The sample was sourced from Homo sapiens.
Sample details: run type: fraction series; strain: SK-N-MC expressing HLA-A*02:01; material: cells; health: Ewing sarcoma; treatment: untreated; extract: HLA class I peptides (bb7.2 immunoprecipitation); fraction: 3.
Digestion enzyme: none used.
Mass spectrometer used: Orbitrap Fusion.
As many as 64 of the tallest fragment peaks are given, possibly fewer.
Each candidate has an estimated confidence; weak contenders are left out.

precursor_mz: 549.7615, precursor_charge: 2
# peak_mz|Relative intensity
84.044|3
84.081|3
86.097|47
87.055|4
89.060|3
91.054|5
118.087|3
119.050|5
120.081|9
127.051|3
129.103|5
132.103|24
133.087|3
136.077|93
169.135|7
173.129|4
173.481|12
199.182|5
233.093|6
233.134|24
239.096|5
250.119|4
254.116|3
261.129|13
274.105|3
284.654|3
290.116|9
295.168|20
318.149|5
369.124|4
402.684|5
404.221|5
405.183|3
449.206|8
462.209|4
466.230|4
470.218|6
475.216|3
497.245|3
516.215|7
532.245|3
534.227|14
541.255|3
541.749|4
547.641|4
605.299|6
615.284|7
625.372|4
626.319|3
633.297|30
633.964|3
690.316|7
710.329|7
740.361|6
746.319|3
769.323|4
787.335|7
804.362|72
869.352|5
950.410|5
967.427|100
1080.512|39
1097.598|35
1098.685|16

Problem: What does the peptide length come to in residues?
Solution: Residues: 10.

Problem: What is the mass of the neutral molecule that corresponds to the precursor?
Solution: Result 1097.508 Da; calc: (m/z − 1.00728) × 2.

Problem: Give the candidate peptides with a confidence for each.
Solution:
1) M[Oxidation]IGSEVGNYL (very high)

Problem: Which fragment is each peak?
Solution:
132.10 y1
295.17 y2
466.23 y4
261.13 b2
318.15 b3
405.18 b4
534.23 b5
633.30 b6
690.32 b7
804.36 b8
967.43 b9
449.21 y4-NH3
516.22 b5-H2O
615.28 b6-H2O
626.32 b7-CH4SO
740.36 b8-CH4SO
787.34 b8-NH3
233.13 a2
605.30 a6
541.26 prec-NH3²⁺
274.11 int. GSE
84.04 E-H2O immonium
86.10 L/I immonium
87.06 N immonium
136.08 Y immonium

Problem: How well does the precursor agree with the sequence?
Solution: The m/z calculates to 549.7604, so the error is +1.9 ppm.

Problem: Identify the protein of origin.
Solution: SWI/SNF-related matrix-associated actin-dependent regulator of chromatin subfamily B member 1 (SMARCB1, Q12824), residues 27 to 36.